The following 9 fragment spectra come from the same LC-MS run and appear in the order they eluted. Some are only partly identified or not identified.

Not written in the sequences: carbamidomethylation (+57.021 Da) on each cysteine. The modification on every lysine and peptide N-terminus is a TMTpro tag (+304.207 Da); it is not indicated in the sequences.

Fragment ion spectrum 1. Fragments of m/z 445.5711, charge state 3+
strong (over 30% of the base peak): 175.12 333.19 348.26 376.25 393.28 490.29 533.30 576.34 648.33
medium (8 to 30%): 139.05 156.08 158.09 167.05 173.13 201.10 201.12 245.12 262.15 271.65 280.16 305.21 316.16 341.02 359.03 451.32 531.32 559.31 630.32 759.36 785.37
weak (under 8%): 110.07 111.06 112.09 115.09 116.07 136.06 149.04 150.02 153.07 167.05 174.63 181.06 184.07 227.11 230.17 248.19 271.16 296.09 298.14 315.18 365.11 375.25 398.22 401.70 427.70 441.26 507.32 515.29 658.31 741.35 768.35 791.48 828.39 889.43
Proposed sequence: ANS(-h2o)QDSLASR
Certainty: 0.90
Next best: none
Matched intensity: 63%
Backbone bonds with an ion: 9 of 9
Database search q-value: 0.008
Fragment ions: Imm-R-NH3 (112.09), internal NS(-h2o)-CO (156.08), y1-NH3 (158.09), internal SL-CO (173.13), y1 (175.12), internal NS(-h2o) (184.07), internal SL (201.12), y2-NH3 (245.12), y2 (262.15), cleaved tag (305.21), y3-H2O (315.18), y3-NH3 (316.16), y3 (333.19), a1 (348.26), b1 (376.25), b2 (490.29), y5-H2O (515.29), a3 (531.32), y5 (533.30), b3 (559.31), y6-H2O (630.32), y6 (648.33), y7-NH3 (759.36), b5-NH3 (785.37), y8-NH3 (828.39), b6 (889.43)

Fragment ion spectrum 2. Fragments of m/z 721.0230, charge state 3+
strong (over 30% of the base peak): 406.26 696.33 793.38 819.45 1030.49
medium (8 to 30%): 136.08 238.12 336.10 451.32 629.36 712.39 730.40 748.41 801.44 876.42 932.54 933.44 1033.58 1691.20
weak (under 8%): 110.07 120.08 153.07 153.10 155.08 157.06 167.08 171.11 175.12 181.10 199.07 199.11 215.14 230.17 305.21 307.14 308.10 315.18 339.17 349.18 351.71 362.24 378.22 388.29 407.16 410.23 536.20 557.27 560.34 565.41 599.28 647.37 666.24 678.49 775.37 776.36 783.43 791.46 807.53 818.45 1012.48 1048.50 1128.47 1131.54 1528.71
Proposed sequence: TPGSTAITPGT(ph)PPSYSSR
Certainty: 0.99
Next best: none
Matched intensity: 76%
Backbone bonds with an ion: 12 of 17
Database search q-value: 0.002
Fragment ions: Imm-Y (136.08), internal PG (155.08), internal TP-CO (171.11), y1 (175.12), internal TP-H2O (181.10), internal TP (199.11), internal IT (215.14), cleaved tag (305.21), internal PGT(ph) (336.10), y3 (349.18), b1 (406.26), b3 (560.34), y5 (599.28), b4-H2O (629.36), b4 (647.37), y6 (696.33), b5-H2O (730.40), b5 (748.41), y7-H2O (775.37), y7-NH3 (776.36), a6 (791.46), y7 (793.38), b6-H2O (801.44), b6 (819.45), y8-H3PO4 (876.42), b7 (932.54), y9-H3PO4 (933.44), y10-H3PO4 (1030.49), b8 (1033.58), y10 (1128.47), y11-H3PO4 (1131.54)

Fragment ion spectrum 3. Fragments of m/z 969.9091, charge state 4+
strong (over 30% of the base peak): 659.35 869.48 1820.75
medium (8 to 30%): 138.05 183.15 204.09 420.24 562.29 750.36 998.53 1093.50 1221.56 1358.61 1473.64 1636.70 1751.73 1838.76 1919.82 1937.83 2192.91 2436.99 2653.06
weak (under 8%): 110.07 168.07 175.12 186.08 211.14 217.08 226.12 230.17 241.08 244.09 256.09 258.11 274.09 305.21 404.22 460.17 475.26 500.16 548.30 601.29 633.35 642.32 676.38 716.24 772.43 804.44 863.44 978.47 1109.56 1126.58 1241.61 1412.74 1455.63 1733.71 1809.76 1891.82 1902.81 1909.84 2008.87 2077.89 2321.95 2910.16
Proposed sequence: N(deam)QS(ph)DLDDQHDYDSVASDEDTDQEPLPSAGATR
Certainty: 0.90
Next best: none
Matched intensity: 61%
Backbone bonds with an ion: 12 of 31
Fragment ions: Imm-H (110.07), y1 (175.12), internal PL-CO (183.15), internal PL (211.14), internal DT (217.08), internal DQ (244.09), internal QE (258.11), cleaved tag (305.21), y4 (404.22), b1 (420.24), internal DTDQ (460.17), y5 (475.26), b2 (548.30), y6 (562.29), y7-NH3 (642.32), y7 (659.35), y8 (772.43), y9 (869.48), y10 (998.53), y11-NH3 (1109.56), y11 (1126.58), y12 (1241.61), b10-H3PO4 (1455.63), b12-H3PO4 (1733.71), b13-H3PO4 (1820.75), b14-H3PO4 (1919.82), b16-H3PO4 (2077.89), b17-H3PO4 (2192.91), b18-H3PO4 (2321.95), b19-H3PO4 (2436.99), b21-H3PO4 (2653.06), b23-H3PO4 (2910.16)

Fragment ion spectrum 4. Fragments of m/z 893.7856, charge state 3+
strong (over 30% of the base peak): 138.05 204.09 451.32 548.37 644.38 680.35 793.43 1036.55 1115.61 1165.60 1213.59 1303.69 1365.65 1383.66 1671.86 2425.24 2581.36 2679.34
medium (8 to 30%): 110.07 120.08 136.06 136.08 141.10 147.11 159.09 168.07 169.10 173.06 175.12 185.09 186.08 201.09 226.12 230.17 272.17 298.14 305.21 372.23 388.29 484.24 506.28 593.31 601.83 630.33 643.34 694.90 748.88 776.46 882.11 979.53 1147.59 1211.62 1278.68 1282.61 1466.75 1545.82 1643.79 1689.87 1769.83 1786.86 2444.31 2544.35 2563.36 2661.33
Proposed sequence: RNS(ph)VGSLDSTIEGSVISSPRPH
Certainty: 0.90
Next best: RNSVGS(ph)LDSTIEGSVISSPRPH - 0.05
The doubt is over which residue is modified.
Matched intensity: 53%
Backbone bonds with an ion: 9 of 21
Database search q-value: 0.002
Fragment ions (best match): Imm-H (110.07), internal SP (185.09), cleaved tag (305.21), b4-H3PO4(2+) (372.23), b6-H2O(2+) (484.24), y4 (506.28), y5 (593.31), b9-H3PO4(2+) (601.83), b3-H3PO4 (644.38), y6 (680.35), b11-H2O(2+) (748.88), y7 (793.43), y9 (979.53), y10 (1036.55), b8-H3PO4 (1115.61), y11-H2O (1147.59), y11 (1165.60), b8 (1213.59), y12 (1278.68), b9-H2O (1282.61), b10-H3PO4 (1303.69), b10-H2O (1383.66), y14 (1466.75), b12-H3PO4 (1545.82), b12 (1643.79), b14-H3PO4 (1689.87), b14-H2O (1769.83), precursor (2679.34)

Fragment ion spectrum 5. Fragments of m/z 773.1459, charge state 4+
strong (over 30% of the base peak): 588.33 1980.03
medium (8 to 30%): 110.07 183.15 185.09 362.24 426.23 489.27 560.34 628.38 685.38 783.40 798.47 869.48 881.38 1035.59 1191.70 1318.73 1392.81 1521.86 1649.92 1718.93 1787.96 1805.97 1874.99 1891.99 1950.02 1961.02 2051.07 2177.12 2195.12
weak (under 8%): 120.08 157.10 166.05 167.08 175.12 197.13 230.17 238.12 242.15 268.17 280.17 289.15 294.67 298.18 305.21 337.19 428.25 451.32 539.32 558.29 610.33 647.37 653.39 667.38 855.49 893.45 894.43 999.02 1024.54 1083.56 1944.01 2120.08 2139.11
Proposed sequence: GPEPLGS(ph)ASSSSQESLRPPAAAPVLGSR
Certainty: 0.55
Next best: GPEPLGSASSS(ph)SQESLRPPAAAPVLGSR - 0.10; GPEPLGSASS(ph)SSQESLRPPAAAPVLGSR - 0.05; GPEPLGSASSSSQES(ph)LRPPAAAPVLGSR - 0.05
The doubt is over which residue is modified.
Fragment ions (best match): y1 (175.12), internal PV (197.13), internal PLG (268.17), cleaved tag (305.21), internal PPAA (337.19), b1 (362.24), a3 (560.34), b3 (588.33), y6 (628.38), b4-H2O (667.38), b4 (685.38), b5 (798.47), b6 (855.49), y20(2+) (999.02), y11 (1035.59), y12 (1191.70), y17-NH3 (1718.93), y19-H2O (1891.99), y20-NH3 (1980.03), y21-NH3 (2051.07)

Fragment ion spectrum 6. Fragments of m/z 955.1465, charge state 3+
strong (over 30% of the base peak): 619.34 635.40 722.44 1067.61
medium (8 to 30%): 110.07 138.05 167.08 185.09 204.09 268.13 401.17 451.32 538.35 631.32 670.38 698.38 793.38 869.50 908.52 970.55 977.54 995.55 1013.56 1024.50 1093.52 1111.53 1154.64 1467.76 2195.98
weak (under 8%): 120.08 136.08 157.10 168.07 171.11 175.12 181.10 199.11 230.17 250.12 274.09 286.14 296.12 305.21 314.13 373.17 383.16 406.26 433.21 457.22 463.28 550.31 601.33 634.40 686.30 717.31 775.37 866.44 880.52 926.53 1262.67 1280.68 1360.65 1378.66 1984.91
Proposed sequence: TGSS(ph)PPLSPSTPSESPTFSPSK
Certainty: 0.98
Next best: none
Matched intensity: 70%
Backbone bonds with an ion: 15 of 21
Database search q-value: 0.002
Fragment ions: Imm-F (120.08), internal SP-CO (157.10), internal SP-H2O (167.08), internal TP-CO (171.11), internal TP-H2O (181.10), internal SP (185.09), internal TP (199.11), internal PST-H2O (268.13), internal PST (286.14), internal PSE-H2O (296.12), cleaved tag (305.21), internal PSE (314.13), internal SPST (373.17), internal PSES (401.17), b1 (406.26), internal SPTF (433.21), y1 (451.32), b2 (463.28), y2 (538.35), b3 (550.31), b4-H3PO4 (619.34), y3 (635.40), b4 (717.31), y4 (722.44), y5 (869.50), b7-H3PO4 (926.53), y6 (970.55), b8-H3PO4 (1013.56), b7 (1024.50), y7 (1067.61), b8-H2O (1093.52), b8 (1111.53), y8 (1154.64), b11-H2O (1378.66), y11 (1467.76)

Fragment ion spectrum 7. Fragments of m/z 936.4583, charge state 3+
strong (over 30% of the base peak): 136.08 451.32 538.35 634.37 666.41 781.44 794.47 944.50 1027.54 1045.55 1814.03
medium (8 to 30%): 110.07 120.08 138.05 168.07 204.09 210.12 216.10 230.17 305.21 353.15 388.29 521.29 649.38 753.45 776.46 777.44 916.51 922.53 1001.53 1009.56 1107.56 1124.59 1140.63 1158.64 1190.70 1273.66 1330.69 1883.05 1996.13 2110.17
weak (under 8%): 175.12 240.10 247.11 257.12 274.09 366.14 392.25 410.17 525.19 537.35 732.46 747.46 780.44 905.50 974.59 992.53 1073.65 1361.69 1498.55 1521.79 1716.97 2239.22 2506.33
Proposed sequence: SELFYTLN(deam)GS(ph)SVDSQQQSK
Certainty: 0.90
Next best: none
Matched intensity: 73%
Backbone bonds with an ion: 16 of 18
Fragment ions: Imm-F (120.08), Imm-Y (136.08), internal SQ (216.10), internal QQ (257.12), cleaved tag (305.21), b1 (392.25), y1 (451.32), b2 (521.29), y2 (538.35), b3 (634.37), y3-NH3 (649.38), y3 (666.41), a4 (753.45), y4-H2O (776.46), y4-NH3 (777.44), b4 (781.44), y4 (794.47), y5-NH3 (905.50), a5 (916.51), y5 (922.53), b5 (944.50), y6-NH3 (992.53), y6 (1009.56), b6-H2O (1027.54), b6 (1045.55), y7-NH3 (1107.56), y7 (1124.59), b7-H2O (1140.63), b7 (1158.64), b8 (1273.66), b9 (1330.69)

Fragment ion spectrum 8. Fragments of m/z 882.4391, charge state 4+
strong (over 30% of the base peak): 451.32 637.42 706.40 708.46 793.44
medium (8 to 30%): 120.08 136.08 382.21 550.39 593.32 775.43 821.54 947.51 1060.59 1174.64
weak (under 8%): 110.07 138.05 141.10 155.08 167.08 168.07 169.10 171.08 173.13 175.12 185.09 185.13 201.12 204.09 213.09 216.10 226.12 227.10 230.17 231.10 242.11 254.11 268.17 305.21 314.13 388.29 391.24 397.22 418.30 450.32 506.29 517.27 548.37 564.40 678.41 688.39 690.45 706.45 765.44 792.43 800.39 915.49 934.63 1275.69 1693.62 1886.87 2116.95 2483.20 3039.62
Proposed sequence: NSSLSPGLNTS(ph)N(deam)GDGSETETTSAILASVK
Certainty: 0.55
Next best: NSSLSPGLNTS(ph)NGDGSETETTSAILASVK selected as M+1 - 0.05; NSSLSPGLNTSNGDGS(ph)ETETTSAILASVK selected as M+1 - 0.05; NSSLSPGLNTSNGDGSETETTS(ph)AILASVK selected as M+1 - 0.05
Fragment ions (best match): internal PG (155.08), internal SP-H2O (167.08), internal SL-CO (173.13), internal SP (185.09), internal AI (185.13), internal SL (201.12), internal ET-H2O (213.09), internal NT (216.10), internal ET (231.10), internal SPG (242.11), internal PGL (268.17), cleaved tag (305.21), internal PGLN (382.21), y1 (451.32), b2 (506.29), y2 (550.39), b3 (593.32), y3 (637.42), a4 (678.41), b4-H2O (688.39), y4-H2O (690.45), b4 (706.40), y4 (708.46), a5 (765.44), b5-H2O (775.43), b5 (793.44), y5 (821.54), y6 (934.63), b7 (947.51), b8 (1060.59), b9 (1174.64), b10 (1275.69)

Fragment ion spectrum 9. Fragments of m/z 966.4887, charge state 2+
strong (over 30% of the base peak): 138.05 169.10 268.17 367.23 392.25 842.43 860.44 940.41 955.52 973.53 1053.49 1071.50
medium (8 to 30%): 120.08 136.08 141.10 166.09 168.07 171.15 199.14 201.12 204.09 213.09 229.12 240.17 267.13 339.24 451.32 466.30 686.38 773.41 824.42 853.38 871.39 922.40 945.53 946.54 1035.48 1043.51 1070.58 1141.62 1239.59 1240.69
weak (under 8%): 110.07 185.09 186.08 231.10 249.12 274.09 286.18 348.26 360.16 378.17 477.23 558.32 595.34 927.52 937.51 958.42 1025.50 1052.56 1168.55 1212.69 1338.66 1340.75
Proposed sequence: SPS(ph)QSSLPAVVVETF
Certainty: 0.98
Next best: none
Matched intensity: 69%
Backbone bonds with an ion: 9 of 14
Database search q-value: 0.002
Fragment ions: Imm-F (120.08), internal PA-CO (141.10), y1 (166.09), internal PA (169.10), internal VV-CO (171.15), internal VV (199.14), internal SL (201.12), internal ET-H2O (213.09), internal VE (229.12), internal ET (231.10), y2-H2O (249.12), y2 (267.13), internal PAV (268.17), internal PAVV (367.23), y3-H2O (378.17), b1 (392.25), internal PAVVV (466.30), y4-H2O (477.23), b3-H3PO4 (558.32), internal PAVVVE (595.34), b4-H3PO4 (686.38), b5-H3PO4 (773.41), b5-H2O (853.38), b6-H3PO4 (860.44), b5 (871.39), b6-H2O (940.41), b6 (958.42), b7-H3PO4 (973.53), a7 (1043.51), b7-H2O (1053.49), b8-H3PO4 (1070.58), b7 (1071.50), b9-H3PO4 (1141.62), b8 (1168.55), b9 (1239.59), b10-H3PO4 (1240.69), b10 (1338.66)

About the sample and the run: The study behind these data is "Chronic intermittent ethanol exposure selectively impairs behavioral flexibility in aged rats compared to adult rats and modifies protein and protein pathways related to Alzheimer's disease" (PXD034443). Sample species: Rattus norvegicus. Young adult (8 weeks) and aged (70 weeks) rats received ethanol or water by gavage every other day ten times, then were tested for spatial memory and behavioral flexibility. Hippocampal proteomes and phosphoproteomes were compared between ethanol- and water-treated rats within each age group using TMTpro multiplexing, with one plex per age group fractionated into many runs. Conditions of this sample: material: hippocampus; time: young adult (8 weeks old at start); extract: phosphopeptide enrichment; tmt mix: ethanol gavage and water gavage rats; fraction: 3. Digestion of the proteins employed trypsin. These spectra were measured on Q Exactive HF.